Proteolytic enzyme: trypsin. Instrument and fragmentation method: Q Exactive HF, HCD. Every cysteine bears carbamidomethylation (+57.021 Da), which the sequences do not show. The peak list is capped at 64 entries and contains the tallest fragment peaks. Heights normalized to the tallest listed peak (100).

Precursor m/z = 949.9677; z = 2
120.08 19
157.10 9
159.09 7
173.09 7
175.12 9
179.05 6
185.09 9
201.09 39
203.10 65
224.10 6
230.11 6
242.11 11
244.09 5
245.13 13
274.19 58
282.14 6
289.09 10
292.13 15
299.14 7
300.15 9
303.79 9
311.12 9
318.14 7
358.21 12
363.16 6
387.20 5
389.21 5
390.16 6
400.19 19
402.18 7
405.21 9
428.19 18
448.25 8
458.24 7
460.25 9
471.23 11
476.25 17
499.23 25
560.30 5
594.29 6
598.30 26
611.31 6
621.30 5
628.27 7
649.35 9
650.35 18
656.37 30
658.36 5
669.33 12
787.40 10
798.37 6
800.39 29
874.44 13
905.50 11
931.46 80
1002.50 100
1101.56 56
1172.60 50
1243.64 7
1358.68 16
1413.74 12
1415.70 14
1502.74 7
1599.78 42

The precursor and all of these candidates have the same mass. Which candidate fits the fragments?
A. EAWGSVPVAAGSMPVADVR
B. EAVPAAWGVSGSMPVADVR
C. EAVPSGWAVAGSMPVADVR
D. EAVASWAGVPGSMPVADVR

Answer: C
b and y ions matched in the spectrum: 11 for A, 13 for B, 18 for C and 12 for D.

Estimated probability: 99%
Fragment annotation: 157.10 -> PS-CO internal; 159.09 -> W immonium; 173.09 -> a(2)+; 175.12 -> y(1)+; 185.09 -> PS internal; 201.09 -> b(2)+; 224.10 -> PSG-H2O internal; 242.11 -> PSG internal; 274.19 -> y(2)+; 282.14 -> b(3)-H2O+; 300.15 -> b(3)+; 389.21 -> y(3)+; 428.19 -> PSGW internal; 499.23 -> PSGWA internal; 598.30 -> PSGWAV internal; 656.37 -> y(6)+; 787.40 -> y(7)+; 798.37 -> b(8)+; 800.39 -> y(16)++; 874.44 -> y(8)+; 931.46 -> y(9)+; 1002.50 -> y(10)+; 1101.56 -> y(11)+; 1172.60 -> y(12)+; 1358.68 -> y(13)+; 1415.70 -> y(14)+; 1502.74 -> y(15)+; 1599.78 -> y(16)+